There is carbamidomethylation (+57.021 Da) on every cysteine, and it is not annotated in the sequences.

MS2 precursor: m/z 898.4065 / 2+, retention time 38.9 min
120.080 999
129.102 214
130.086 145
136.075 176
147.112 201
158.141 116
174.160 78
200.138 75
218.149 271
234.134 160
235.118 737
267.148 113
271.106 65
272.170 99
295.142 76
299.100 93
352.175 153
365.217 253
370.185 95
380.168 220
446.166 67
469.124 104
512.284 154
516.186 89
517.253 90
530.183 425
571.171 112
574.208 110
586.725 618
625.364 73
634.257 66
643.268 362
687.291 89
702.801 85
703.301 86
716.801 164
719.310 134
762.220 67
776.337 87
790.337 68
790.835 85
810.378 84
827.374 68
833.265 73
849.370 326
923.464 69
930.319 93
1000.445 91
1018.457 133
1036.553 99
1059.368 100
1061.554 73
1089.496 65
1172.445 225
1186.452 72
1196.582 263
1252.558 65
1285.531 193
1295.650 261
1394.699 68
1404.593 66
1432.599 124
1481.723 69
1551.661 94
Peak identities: 147.11 [y1], 218.15 [y2], 365.22 [y3], 512.28 [y4], 625.36 [y5], 235.12 [b2], 129.10 [y1-H2O], 130.09 [y1-NH3], 200.14 [y2-H2O], 380.17 [b3-H2O], 370.19 [a3], 120.08 [imm(F)], 136.08 [imm(Y)]
Likeliest peptide: HPYFYAPELLFFAK plus an iron(III) ion in place of three protons (+52.911 Da), site not determined
Confidence in the match: weak, 40%

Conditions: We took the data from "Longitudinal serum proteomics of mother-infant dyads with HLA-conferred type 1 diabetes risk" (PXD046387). This sample is of Homo sapiens origin. Sample details: material: cord blood serum; clinical group: HLA-conferred type 1 diabetes risk; time: birth. The proteins underwent trypsin digestion. Precursors were fragmented using HCD; instrument: Q Exactive HF.